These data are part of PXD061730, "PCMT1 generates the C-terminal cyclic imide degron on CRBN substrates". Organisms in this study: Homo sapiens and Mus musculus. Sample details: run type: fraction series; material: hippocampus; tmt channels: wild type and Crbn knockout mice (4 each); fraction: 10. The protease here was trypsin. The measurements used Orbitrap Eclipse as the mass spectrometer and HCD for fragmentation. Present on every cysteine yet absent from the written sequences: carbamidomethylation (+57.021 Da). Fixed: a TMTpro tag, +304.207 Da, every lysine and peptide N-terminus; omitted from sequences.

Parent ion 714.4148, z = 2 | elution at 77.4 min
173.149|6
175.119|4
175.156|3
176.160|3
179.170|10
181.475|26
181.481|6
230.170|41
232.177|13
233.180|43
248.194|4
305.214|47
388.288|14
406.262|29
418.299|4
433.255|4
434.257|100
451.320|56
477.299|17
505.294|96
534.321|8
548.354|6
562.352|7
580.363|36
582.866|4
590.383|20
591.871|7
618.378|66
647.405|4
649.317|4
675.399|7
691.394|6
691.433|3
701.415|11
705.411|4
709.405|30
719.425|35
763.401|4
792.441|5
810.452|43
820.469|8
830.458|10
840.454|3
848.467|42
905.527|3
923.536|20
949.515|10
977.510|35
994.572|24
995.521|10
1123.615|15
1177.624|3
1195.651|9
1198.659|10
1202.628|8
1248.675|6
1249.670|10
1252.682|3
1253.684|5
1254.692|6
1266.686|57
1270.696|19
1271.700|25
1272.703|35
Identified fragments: 305.214 is intact tag; 406.262 is a1; 434.257 is b1; 451.320 is y1; 477.299 is a2; 505.294 is b2; 562.352 is y2-H2O; 580.363 is y2; 590.383 is a3; 618.378 is b3; 691.394 is y3-H2O; 691.433 is a4; 701.415 is b4-H2O; 705.411 is parent-H2O²⁺; 709.405 is y3; 719.425 is b4; 792.441 is y4-H2O; 810.452 is y4; 820.469 is a5; 830.458 is b5-H2O; 848.467 is b5; 905.527 is y5-H2O; 923.536 is y5; 949.515 is a6; 977.510 is b6; 994.572 is y6
Candidates, best first:
1. EALTEEK | fairly high, 95%
Mods: only the fixed ones; Chemical formula: C50[13C]14H108N10[15N]4O21; Theoretical neutral mass: 1426.8165 Da; Mass error: -1.0 ppm; Matched intensity: 63%; Measured neutral mass: 1426.815 Da; Residues the ladder does not order: none